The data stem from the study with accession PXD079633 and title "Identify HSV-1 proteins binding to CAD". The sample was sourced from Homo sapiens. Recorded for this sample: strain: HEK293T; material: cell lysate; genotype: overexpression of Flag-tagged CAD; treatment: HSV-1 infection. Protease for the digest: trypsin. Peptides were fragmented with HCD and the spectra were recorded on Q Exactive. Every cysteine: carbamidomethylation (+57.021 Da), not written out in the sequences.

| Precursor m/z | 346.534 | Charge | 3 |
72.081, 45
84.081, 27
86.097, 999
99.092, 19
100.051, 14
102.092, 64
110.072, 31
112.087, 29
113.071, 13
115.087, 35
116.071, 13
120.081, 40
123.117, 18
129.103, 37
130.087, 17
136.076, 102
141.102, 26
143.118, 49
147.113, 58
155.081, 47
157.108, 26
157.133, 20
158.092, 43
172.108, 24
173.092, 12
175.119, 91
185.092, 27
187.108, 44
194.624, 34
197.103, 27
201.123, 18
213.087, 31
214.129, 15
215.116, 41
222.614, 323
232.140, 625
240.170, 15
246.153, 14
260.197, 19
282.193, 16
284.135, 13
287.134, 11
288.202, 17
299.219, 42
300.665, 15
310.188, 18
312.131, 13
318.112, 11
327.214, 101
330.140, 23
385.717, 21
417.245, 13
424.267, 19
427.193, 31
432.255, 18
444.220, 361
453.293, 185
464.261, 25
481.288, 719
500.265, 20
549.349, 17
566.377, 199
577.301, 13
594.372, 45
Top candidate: RGIPGLPDGR
Assignment confidence: near certain, 99%
PTMs: none; Theoretical neutral mass: 1036.5778 Da; Cleavages seen: 7 of 9; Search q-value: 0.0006; From protein: Multifunctional protein CAD (CAD, P27708); Protein positions: 1839-1848; Precursor neutral mass: 1036.580 Da
Marked peaks:
175.12,y1
232.14,y2
444.22,y4
222.61,y4++
214.13,b2
327.21,b3
424.27,b4
481.29,b5
594.37,b6
157.11,y1-H2O
158.09,y1-NH3
215.12,y2-NH3
330.14,y3-NH3
427.19,y4-NH3
197.10,b2-NH3
310.19,b3-NH3
464.26,b5-NH3
299.22,a3
453.29,a5
566.38,a6
155.08,int(PG)
185.09,int(PD-CO)
213.09,int(PD)
86.10,immonium L/I
112.09,immonium R-NH3